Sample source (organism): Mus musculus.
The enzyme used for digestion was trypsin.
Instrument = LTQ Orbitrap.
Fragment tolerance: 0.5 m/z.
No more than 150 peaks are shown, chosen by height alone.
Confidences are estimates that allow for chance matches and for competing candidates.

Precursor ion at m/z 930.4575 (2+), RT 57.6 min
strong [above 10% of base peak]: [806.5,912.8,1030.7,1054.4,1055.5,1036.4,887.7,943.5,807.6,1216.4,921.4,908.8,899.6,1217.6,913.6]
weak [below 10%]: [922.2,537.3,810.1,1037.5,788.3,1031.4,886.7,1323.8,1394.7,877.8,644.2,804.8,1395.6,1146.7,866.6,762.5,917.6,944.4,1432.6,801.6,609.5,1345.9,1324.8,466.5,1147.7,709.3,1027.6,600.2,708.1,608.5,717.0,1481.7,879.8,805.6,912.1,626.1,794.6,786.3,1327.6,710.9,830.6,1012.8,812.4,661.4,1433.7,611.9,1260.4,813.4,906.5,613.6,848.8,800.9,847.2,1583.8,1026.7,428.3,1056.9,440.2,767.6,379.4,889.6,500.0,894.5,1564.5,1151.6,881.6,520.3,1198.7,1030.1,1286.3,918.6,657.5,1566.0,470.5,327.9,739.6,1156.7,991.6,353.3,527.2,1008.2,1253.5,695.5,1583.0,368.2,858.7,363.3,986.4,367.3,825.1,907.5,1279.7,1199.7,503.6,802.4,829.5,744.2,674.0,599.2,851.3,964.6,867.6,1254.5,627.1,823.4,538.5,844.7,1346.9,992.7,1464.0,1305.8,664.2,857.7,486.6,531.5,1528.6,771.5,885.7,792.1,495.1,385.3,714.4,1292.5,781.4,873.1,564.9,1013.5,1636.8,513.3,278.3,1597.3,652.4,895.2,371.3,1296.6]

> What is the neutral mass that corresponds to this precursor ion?
It comes to 1858.900 Da, via (m/z − 1.00728) × 2.

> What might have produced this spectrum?
AGIWSEWSHPTAASTPR(+6)
ID confidence: 99%

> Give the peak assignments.
  379.4 y3
  428.3 b4
  466.5 y4
  520.3 y5-NH3
  537.3 y5
  538.5 y5 M+1
  608.5 y6
  644.2 b6
  709.3 y7
  806.5 y8
  807.6 y8 M+1
  810.1 y14(2+)
  812.4 b7-H2O
  830.6 b7
  899.6 b8-H2O
  921.4 precursor-H2O(2+)
  943.5 y9
  944.4 y9 M+1
  1030.7 y10
  1036.4 b9-H2O
  1037.5 b9-H2O M+1
  1054.4 b9
  1055.5 b9 M+1
  1151.6 b10
  1216.4 y11
  1217.6 y11 M+1
  1323.8 b12
  1324.8 b12 M+1
  1327.6 y12-H2O
  1394.7 b13
  1395.6 b13 M+1
  1432.6 y13
  1433.7 y13 M+1
  1481.7 b14